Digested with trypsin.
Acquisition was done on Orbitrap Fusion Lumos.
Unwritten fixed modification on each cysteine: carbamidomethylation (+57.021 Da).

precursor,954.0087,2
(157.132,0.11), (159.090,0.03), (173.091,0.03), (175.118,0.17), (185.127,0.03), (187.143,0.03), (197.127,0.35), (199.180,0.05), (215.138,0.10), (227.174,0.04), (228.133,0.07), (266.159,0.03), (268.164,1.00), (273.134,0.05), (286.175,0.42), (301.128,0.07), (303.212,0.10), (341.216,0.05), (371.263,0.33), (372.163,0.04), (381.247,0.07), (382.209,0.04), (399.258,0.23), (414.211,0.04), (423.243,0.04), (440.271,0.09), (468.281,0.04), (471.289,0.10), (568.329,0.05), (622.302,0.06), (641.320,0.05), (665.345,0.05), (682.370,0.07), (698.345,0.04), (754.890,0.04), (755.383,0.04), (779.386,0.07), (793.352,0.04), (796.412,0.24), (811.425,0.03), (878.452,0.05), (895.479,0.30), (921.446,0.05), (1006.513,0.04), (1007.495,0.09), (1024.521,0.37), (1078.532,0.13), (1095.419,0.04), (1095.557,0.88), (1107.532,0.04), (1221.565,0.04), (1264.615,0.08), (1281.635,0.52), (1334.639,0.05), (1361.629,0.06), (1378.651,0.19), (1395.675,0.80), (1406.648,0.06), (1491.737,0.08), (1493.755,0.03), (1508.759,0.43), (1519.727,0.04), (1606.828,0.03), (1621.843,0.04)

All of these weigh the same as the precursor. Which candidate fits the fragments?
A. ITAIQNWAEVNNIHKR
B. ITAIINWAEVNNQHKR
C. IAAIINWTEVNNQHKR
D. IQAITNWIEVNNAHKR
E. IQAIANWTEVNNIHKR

Option B.

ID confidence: firm, 99%
Fragment matches: 175.118 (y1), 303.212 (y2), 440.271 (y3), 568.329 (y4), 682.370 (y5), 796.412 (y6), 895.479 (y7), 1024.521 (y8), 1095.557 (y9), 1281.635 (y10), 641.320 (y10++), 1395.675 (y11), 698.345 (y11++), 1508.759 (y12), 754.890 (y12++), 1621.843 (y13), 811.425 (y13++), 215.138 (b2), 286.175 (b3), 399.258 (b4), 423.243 (y3-NH3), 665.345 (y5-NH3), 779.386 (y6-NH3), 878.452 (y7-NH3), 1006.513 (y8-H2O), 1007.495 (y8-NH3), 1078.532 (y9-NH3), 1264.615 (y10-NH3), 1378.651 (y11-NH3), 1491.737 (y12-NH3), 197.127 (b2-H2O), 268.164 (b3-H2O), 381.247 (b4-H2O), 187.143 (a2), 371.263 (a4), 157.132 (int(AI-CO)), 173.091 (int(TA)), 185.127 (int(AI)), 199.180 (int(II-CO)), 227.174 (int(II)), 228.133 (int(IN)), 266.159 (int(HK)), 273.134 (int(NW-CO)), 301.128 (int(NW)), 341.216 (int(IIN)), 372.163 (int(NWA)), 414.211 (int(INW)), 159.090 (W immonium)